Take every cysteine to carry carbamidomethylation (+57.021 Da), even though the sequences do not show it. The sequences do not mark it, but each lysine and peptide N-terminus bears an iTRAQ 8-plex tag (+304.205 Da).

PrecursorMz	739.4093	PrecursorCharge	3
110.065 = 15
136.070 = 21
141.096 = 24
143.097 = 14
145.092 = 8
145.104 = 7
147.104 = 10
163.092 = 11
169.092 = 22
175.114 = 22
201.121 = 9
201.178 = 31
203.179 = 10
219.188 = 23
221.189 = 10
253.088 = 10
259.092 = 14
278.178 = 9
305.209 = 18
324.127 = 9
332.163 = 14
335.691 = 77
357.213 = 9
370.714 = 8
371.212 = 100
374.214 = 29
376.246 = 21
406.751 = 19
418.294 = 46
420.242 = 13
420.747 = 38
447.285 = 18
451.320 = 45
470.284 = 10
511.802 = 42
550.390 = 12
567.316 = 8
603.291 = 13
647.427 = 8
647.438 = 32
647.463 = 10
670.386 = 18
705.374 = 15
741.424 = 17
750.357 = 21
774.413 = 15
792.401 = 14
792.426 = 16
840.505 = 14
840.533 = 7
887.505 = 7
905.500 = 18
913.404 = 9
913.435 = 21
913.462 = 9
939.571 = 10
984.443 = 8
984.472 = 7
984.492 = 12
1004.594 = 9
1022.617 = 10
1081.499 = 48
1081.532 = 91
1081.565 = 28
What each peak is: y1 (451.320), y2 (550.390), y3 (647.438), b1 (376.246), b2 (447.285), b4 (705.374), b5 (792.401), b6 (905.500)
Peptide: AAEESIVDSTDFPVK, very likely
PTMs: only the fixed ones
Formula: C84[13C]14H158N22[15N]2O33
Theoretical neutral mass: 2215.1834 Da
Cleavages seen: 8 of 14
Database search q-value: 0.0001
Measured neutral mass: 2215.206 Da
Stretches of unproven order: V7-F12

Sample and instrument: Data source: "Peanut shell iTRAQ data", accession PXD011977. Organism(s): Arachis hypogaea. Conditions of this sample: run type: fraction series; material: shell; extract: high-pH reversed-phase peptide fraction; itraq channels: mixed treatment conditions. Digestion protease: trypsin. Measured on TripleTOF 5600.